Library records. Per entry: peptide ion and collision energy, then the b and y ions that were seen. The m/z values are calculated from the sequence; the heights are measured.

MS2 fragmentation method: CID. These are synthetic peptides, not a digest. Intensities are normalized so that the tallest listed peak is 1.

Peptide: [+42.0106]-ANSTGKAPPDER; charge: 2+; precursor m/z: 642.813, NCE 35
228.098: 0.03 b(2)
304.162: 0.98 y(2)
315.130: 0.03 b(3)
416.178: 0.03 b(4)
419.188: 0.04 y(3)
435.227: 0.02 y(8)^2
473.199: 0.03 b(5)
485.751: 0.04 y(9)^2
516.241: 0.05 y(4)
529.267: 0.05 y(10)^2
586.289: 0.07 y(11)^2
601.294: 0.05 b(6)
613.294: 1.00 y(5)
672.331: 0.59 b(7)
684.331: 0.50 y(6)
769.384: 0.02 b(8)
812.426: 0.08 y(7)
869.448: 0.22 y(8)
970.495: 0.05 y(9)
981.464: 0.89 b(10)
1057.527: 0.01 y(10)
1110.506: 0.03 b(11)

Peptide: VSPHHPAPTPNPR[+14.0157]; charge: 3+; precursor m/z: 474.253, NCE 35
187.108: 0.08 b(2)
189.135: 0.03 y(1)
249.145: 0.04 y(4)^2
279.643: 0.02 b(5)^2
286.187: 0.02 y(2)
299.669: 0.01 y(5)^2
328.169: 0.01 b(6)^2
348.195: 0.63 y(6)^2
363.688: 0.48 b(7)^2
383.714: 0.01 y(7)^2
400.230: 0.02 y(3)
412.214: 0.50 b(8)^2
421.219: 0.03 b(4)
432.240: 0.14 y(8)^2
462.738: 1.00 b(9)^2
497.283: 0.21 y(4)
500.770: 0.06 y(9)^2
558.278: 0.10 b(5)
569.299: 0.04 y(10)^2
598.331: 0.01 y(5)
617.826: 0.78 y(11)^2
661.342: 0.08 y(12)^2
695.383: 0.33 y(6)
726.368: 0.28 b(7)
863.473: 0.03 y(8)

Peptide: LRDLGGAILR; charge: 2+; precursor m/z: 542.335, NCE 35
175.119: 0.16 y(1)
270.192: 0.07 b(2)
288.203: 0.04 y(2)
342.195: 0.02 b(7)^2
385.219: 0.79 b(3)
398.737: 0.01 b(8)^2
401.287: 0.03 y(3)
455.279: 0.03 b(9)^2
472.324: 0.03 y(4)
485.793: 0.02 y(9)^2
498.303: 0.12 b(4)
529.346: 0.04 y(5)
555.325: 0.02 b(5)
586.367: 0.13 y(6)
612.346: 0.05 b(6)
683.383: 0.19 b(7)
699.451: 1.00 y(7)
796.468: 0.33 b(8)
814.478: 0.16 y(8)
909.552: 0.28 b(9)

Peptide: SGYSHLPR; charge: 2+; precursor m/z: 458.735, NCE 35
145.061: 0.01 b(2)
175.119: 0.28 y(1)
261.661: 0.31 y(4)^2
266.611: 0.02 b(5)^2
272.172: 1.00 y(2)
305.177: 0.50 y(5)^2
308.124: 0.15 b(3)
323.153: 0.03 b(6)^2
371.680: 0.05 b(7)^2
385.256: 0.83 y(3)
386.709: 0.80 y(6)^2
395.156: 0.20 b(4)
415.219: 0.60 y(7)^2
522.315: 0.71 y(4)
532.215: 0.33 b(5)
609.347: 0.81 y(5)
645.299: 0.63 b(6)
742.352: 0.13 b(7)
772.410: 0.07 y(6)
829.432: 0.02 y(7)

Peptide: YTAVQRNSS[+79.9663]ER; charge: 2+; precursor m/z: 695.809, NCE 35
265.118: 0.06 b(2)
304.162: 1.00 y(2)
336.621: 0.03 y(5)^2
414.672: 0.03 y(6)^2
435.224: 0.13 b(4)
460.733: 0.07 b(8)^2
471.160: 0.12 y(3)
528.235: 0.07 y(8)^2
544.232: 0.02 b(9)^2
558.192: 0.26 y(4)
563.282: 0.04 b(5)
563.754: 0.44 y(9)^2
614.278: 0.35 y(10)^2
672.235: 0.27 y(5)
719.383: 0.19 b(6)
828.336: 0.27 y(6)
833.426: 0.32 b(7)
920.458: 0.27 b(8)
956.395: 0.20 y(7)
1055.463: 0.14 y(8)
1087.457: 0.04 b(9)
1216.499: 0.13 b(10)

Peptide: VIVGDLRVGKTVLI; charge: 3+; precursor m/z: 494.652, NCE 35
213.160: 0.28 b(2)
312.228: 0.04 b(3)
484.277: 0.04 b(5)
499.840: 0.11 y(9)^2
585.864: 0.15 y(11)^2
635.398: 1.00 y(12)^2
691.940: 0.13 y(13)^2

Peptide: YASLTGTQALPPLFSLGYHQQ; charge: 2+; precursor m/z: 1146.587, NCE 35
632.279: 0.03 y(5)
745.363: 0.01 y(6)
822.399: 0.02 b(8)
832.395: 0.06 y(7)
893.436: 0.03 b(9)
979.463: 0.06 y(8)
986.020: 0.01 y(18)^2
1006.520: 0.18 b(10)
1009.523: 0.01 b(19)^2
1029.536: 0.02 y(19)^2
1073.552: 0.02 b(20)^2
1092.547: 0.01 y(9)
1103.573: 0.03 b(11)
1189.600: 0.03 y(10)
1286.653: 1.00 y(11)
1313.710: 0.01 b(13)
1399.737: 0.06 y(12)
1460.778: 0.02 b(14)
1470.774: 0.04 y(13)
1756.902: 0.01 y(16)

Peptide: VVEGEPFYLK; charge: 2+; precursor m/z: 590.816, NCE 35
199.144: 0.25 b(2)
260.197: 0.04 y(2)
328.187: 0.10 b(3)
334.194: 0.03 y(5)^2
385.208: 0.03 b(4)
423.260: 0.04 y(3)
427.226: 0.02 y(7)^2
491.748: 0.09 y(8)^2
514.251: 0.16 b(5)
541.282: 0.14 y(9)^2
570.329: 0.02 y(4)
667.381: 0.33 y(5)
758.372: 0.02 b(7)
796.424: 0.05 y(6)
853.445: 0.37 y(7)
921.435: 0.04 b(8)
982.488: 1.00 y(8)
1034.519: 0.08 b(9)
1081.556: 0.02 y(9)

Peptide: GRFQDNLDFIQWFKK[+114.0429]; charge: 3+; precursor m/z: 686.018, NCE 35
214.130: 0.05 b(2)
261.156: 0.11 y(1)
361.198: 0.02 b(3)
389.251: 0.16 y(2)
425.732: 0.44 y(5)^2
473.723: 0.19 b(8)^2
482.274: 0.05 y(6)^2
489.257: 0.05 b(4)
536.319: 0.33 y(3)
547.257: 0.26 b(9)^2
555.808: 1.00 y(7)^2
603.799: 0.18 b(10)^2
604.284: 0.17 b(5)
613.322: 0.03 y(8)^2
667.828: 0.35 b(11)^2
669.864: 0.08 y(9)^2
718.327: 0.06 b(6)
722.398: 0.54 y(4)
726.885: 0.03 y(10)^2
760.868: 0.20 b(12)^2
831.411: 0.05 b(7)
834.402: 0.17 b(13)^2
848.428: 0.01 y(12)^2
850.457: 0.35 y(5)
898.449: 0.06 b(14)^2
921.962: 0.02 y(13)^2
946.438: 0.14 b(8)
963.541: 0.08 y(6)
1093.506: 0.20 b(9)
1110.609: 0.02 y(7)
1206.590: 0.11 b(10)
1225.636: 0.02 y(8)
1334.649: 0.03 b(11)

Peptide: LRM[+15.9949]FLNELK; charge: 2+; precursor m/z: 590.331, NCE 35
260.197: 0.47 y(2)
270.192: 0.04 b(2)
389.239: 0.02 y(3)
396.215: 0.02 b(6)^2
417.228: 0.02 b(3)
460.737: 0.10 b(7)^2
503.282: 0.15 y(4)
517.279: 0.05 b(8)^2
533.789: 0.02 y(8)^2
564.296: 0.05 b(4)
616.366: 0.03 y(5)
677.380: 0.12 b(5)
763.435: 0.04 y(6)
791.423: 0.09 b(6)
910.470: 0.07 y(7)
920.466: 1.00 b(7)
1033.550: 0.46 b(8)